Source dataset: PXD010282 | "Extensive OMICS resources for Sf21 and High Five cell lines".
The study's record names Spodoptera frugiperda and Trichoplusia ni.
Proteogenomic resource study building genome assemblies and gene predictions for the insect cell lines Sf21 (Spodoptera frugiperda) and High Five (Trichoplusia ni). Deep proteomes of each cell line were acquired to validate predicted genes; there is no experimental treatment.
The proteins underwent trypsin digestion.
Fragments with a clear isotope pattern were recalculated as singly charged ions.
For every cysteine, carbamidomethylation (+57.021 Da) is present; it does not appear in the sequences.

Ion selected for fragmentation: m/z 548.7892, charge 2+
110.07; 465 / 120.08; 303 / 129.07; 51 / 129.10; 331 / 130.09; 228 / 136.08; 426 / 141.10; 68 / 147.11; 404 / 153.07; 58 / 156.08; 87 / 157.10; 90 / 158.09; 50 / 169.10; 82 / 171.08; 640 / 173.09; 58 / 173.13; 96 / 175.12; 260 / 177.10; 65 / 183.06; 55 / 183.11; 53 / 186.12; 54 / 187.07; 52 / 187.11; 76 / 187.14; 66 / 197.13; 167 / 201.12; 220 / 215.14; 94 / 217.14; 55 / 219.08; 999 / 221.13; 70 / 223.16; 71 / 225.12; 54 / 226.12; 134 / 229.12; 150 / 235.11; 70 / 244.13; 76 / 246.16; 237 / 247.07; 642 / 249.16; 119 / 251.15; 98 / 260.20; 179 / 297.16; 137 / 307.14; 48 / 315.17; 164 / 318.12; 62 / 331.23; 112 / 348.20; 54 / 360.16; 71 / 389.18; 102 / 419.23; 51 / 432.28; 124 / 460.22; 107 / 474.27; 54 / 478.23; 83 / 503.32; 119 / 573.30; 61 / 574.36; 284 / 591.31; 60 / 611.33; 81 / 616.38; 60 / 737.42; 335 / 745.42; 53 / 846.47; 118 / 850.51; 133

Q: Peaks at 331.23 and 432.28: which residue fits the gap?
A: Taking the difference yields 101.05, in agreement with threonine (T), residue mass 101.05.

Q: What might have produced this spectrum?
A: DMLYAATAIK (99%)

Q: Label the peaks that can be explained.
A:
ion	m/z
y1-H2O	129.10
y1-NH3	130.09
immonium Y	136.08
y1	147.11
AT internal	173.09
a2	219.08
AAT-H2O internal	226.12
YA internal	235.11
AAT internal	244.13
b2	247.07
y2	260.20
AATA internal	315.17
y3	331.23
b3	360.16
LYAA internal	419.23
y4	432.28
y5	503.32
y6	574.36
y7	737.42
y8	850.51

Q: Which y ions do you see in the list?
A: y1, y2, y3, y4, y5, y6, y7 and y8.

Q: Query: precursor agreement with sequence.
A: The error is +0.4 ppm relative to the theoretical m/z of 548.7890.

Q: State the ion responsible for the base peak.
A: The m/z 219.08 peak is a2, meaning the first 2 residues (DM), charge 1+, minus CO.

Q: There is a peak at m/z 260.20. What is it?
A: m/z 260.20 is due to y2, that is, the last 2 residues (IK), charge 1+.